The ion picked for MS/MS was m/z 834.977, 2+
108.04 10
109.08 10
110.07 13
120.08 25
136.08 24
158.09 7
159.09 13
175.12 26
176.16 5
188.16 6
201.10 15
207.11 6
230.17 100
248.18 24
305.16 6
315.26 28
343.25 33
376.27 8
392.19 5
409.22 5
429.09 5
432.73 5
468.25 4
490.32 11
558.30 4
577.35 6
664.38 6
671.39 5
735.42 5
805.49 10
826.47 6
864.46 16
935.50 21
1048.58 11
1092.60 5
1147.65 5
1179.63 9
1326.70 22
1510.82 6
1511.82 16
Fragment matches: 175.12 = y1, 409.22 = y3, 805.49 = y7, 1092.60 = y10, 1179.63 = y11, 1326.70 = y12, 343.25 = b1, 490.32 = b2, 577.35 = b3, 664.38 = b4, 735.42 = b5, 864.46 = b6, 935.50 = b7, 1048.58 = b8, 1147.65 = b9, 158.09 = y1-17, 305.16 = y2-17, 392.19 = y3-17, 315.26 = a1, 120.08 = Imm-F, 230.17 = intact tag
Top candidate: (+229.16)-IFSSAEALVLSFR [very high, 99%]
PTMs: a TMT 6/10/11-plex tag on the N-terminus; Chemical formula: C75[13C]4H126N17[15N]O21; Monoisotopic mass: 1667.9449 Da; Matched intensity: 66%; Bonds covered: 11 of 12; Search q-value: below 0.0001; Source protein: Ubiquitin-protein ligase E3A (Ube3a, O08759); Location: 151-163; Species: Mus musculus; Order taken from the database: S11-F12

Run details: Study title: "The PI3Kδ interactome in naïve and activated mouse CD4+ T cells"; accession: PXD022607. Material from Mus musculus was analysed. Conditions of this sample: material: CD4+ T cell blasts; extract: streptavidin affinity purification; mixed: p110δ-AviTag vs control pull-down, unstimulated vs TCR-stimulated. The peptides come from proteins digested with trypsin. Precursors were fragmented using HCD; instrument: Q Exactive Plus.